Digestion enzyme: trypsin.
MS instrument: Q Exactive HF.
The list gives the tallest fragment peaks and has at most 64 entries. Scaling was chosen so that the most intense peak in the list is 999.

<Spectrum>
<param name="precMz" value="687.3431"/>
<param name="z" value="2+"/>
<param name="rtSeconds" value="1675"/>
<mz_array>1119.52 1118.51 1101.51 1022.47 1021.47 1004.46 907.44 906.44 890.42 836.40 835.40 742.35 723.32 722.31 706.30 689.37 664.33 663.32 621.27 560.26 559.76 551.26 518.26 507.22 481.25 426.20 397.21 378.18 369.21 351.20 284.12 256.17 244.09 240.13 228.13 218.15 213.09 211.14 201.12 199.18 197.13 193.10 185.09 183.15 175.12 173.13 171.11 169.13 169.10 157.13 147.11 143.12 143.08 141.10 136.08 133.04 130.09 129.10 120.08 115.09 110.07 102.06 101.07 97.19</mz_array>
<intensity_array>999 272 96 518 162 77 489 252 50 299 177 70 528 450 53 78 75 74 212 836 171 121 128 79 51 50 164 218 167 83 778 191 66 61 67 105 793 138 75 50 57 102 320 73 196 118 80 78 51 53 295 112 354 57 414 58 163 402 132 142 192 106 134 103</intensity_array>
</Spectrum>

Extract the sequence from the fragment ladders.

In neutral form, the 2+ precursor at m/z 687.3431 has a mass of 1372.672 Da.

Reading the y ions from the C-terminus, with water plus a proton (19.018) as the start:
y1 147.11: +128.09 = K
y2 218.15: +71.04 = A
y3 378.18: +160.03 = C(+57.02)
y4 507.22: +129.04 = E
y5 621.27: +114.05 = N
y6 722.31: +101.04 = T
y7 835.40: +113.09 = L/I
y8 906.44: +71.04 = A
y9 1021.47: +115.03 = D
y10 1118.51: +97.04 = P
Mass difference, last y ion to MH+: 255.17 = a gap that fits R + V (order open)

b series read N-terminus first; origin at a proton (1.007):
b2 143.08: +142.07 = maybe A + A
b3 256.17: +113.09 = L/I

These steps get as far as <142.07>LPDALTNEC[+57.0215]AK, leaving the gaps open. L = Leu or Ile.

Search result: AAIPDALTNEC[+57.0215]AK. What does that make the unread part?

AA accounts for the 142.07 gap (calc. 142.074).
The peptide's calculated mass is 1372.666 Da.

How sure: near certain
Assigned peaks: 147.11 [y1] | 218.15 [y2] | 378.18 [y3] | 507.22 [y4] | 621.27 [y5] | 722.31 [y6] | 835.40 [y7] | 906.44 [y8] | 1021.47 [y9] | 1118.51 [y10] | 559.76 [y10²⁺] | 143.08 [b2] | 256.17 [b3] | 129.10 [y1-H2O] | 130.09 [y1-NH3] | 201.12 [y2-NH3] | 115.09 [a2] | 284.12 [internal-PDA] | 397.21 [internal-AIPD] | 102.06 [E immonium] | 133.04 [C(cam) immonium]